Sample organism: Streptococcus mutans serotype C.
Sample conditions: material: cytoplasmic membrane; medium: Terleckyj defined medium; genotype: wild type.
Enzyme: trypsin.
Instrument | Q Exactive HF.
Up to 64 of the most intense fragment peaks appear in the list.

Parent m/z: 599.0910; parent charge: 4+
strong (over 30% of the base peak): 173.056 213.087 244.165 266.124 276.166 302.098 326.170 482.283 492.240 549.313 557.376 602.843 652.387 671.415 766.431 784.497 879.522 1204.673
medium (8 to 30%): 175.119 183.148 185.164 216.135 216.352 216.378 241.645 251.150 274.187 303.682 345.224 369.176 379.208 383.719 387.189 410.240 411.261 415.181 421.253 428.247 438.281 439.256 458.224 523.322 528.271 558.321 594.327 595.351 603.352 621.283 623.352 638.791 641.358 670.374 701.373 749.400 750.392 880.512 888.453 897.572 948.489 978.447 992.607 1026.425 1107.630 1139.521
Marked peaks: {"175.119": "y1+", "274.187": "y2+", "345.224": "y3+", "482.283": "y4+", "241.645": "y4++", "652.387": "y6+", "766.431": "y7+", "383.719": "y7++", "879.522": "y8+", "992.607": "y9+", "1107.630": "y10+", "1204.673": "y11+", "602.843": "y11++", "421.253": "b4+", "549.313": "b5+", "948.489": "b9+", "701.373": "b13++", "749.400": "y7-NH3+", "594.327": "y11-NH3++", "326.170": "int(LPD)", "379.208": "int(IHQ)", "439.256": "int(LPDL)", "641.358": "int(PNTSKL)"}
Rank 1: GLIHQPNTSKLPDLINGIHAVR 99%
Modified residues: none
Elemental formula: C106H177N33O30
Precursor error: +0.4 ppm
Bond coverage: 13 of 21
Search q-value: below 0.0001
Taxon: Streptococcus mutans
Observed mass: 2392.335 Da
Order not fixed by the main ion series: G1-H4, P6-S9, K10-L11, G17-I18
Probable co-eluting peptide: LVKDDVYTSVHLEEFESETR [z=4] - y2+ 276.166, y4+ 492.240, y5+ 621.283, b6+ 670.374, y9+ 1139.521